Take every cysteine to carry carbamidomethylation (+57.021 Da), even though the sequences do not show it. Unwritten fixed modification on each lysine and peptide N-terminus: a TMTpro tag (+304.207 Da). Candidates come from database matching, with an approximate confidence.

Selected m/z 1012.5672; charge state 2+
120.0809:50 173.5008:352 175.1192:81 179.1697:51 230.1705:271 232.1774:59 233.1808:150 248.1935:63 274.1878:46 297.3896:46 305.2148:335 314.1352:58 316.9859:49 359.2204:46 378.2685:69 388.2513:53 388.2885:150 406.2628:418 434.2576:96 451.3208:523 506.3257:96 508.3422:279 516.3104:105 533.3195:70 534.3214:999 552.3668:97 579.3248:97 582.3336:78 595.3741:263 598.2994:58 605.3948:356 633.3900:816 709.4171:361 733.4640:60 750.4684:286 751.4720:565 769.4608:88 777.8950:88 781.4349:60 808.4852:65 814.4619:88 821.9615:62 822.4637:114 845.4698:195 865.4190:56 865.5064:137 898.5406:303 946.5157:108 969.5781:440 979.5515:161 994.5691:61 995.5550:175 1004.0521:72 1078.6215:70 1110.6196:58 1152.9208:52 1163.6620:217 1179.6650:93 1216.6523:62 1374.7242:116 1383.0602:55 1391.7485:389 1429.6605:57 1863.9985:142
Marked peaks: 305.21: tag ion, 314.14: int(PDT), 378.27: a1+, 406.26: b1+, 451.32: y1+, 506.33: a2+, 508.34: y2+, 516.31: b2-H2O+, 534.32: b2+, 595.37: y3+, 605.39: a3+, 633.39: b3+, 709.42: y4+, 808.49: y5+, 845.47: b5+, 865.51: y6+, 946.52: b6+, 979.55: y7+, 1004.05: precursor-NH3++, 1078.62: y8+, 1179.67: y9+, 1216.65: b9+, 1374.72: y11-NH3+, 1391.75: y11+
Best candidate: TQVPDTVNGVNSGK (confidence 99%)
PTMs: only the fixed ones | Calculated mass: 2023.1195 Da | Explained intensity: 55% | Backbone bonds with an ion: 12 of 13 | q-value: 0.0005 | From protein: Ras-related protein Rab-27B (Rab27b, Q99P74) | Residues: 192-205 | Taxon: Rattus norvegicus

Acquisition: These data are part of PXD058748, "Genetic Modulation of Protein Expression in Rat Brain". The specimen is from Rattus norvegicus. Recorded for this sample: material: whole brain. Digested with trypsin. MS2 spectra: HCD, acquired on Orbitrap Fusion.